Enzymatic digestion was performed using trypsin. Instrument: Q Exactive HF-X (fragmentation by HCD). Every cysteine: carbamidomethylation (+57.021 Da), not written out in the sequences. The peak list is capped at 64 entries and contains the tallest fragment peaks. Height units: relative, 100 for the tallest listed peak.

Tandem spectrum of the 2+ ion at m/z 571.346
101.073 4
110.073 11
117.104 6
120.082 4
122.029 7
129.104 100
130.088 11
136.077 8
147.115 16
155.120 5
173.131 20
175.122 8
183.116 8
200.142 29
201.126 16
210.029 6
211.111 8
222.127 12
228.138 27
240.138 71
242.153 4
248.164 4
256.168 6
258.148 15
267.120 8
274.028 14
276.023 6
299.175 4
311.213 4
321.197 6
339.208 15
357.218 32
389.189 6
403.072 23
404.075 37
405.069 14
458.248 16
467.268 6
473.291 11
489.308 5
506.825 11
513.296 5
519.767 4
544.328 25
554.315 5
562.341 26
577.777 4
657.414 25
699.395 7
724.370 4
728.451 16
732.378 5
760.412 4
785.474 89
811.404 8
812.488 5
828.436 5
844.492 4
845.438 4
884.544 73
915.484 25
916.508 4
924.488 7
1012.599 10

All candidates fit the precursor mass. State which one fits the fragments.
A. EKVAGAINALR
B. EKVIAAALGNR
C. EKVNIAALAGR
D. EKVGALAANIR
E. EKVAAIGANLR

The answer is EKVGALAANIR, option D. b and y ions with a match: 8 for A, 6 for B, 6 for C, 10 for D and 7 for E.

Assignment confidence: secure
Labelled peaks:
y1: 175.122
int(NI-CO): 200.142
int(NI): 228.138
b2-H2O: 240.138
int(GAL): 242.153
int(ALA): 256.168
b2: 258.148
int(ANI): 299.175
b3-H2O: 339.208
b3: 357.218
b5-H2O: 467.268
y4: 473.291
y10++: 506.825
y5: 544.328
parent-H2O++: 562.341
y6: 657.414
y7: 728.451
y8: 785.474
y9: 884.544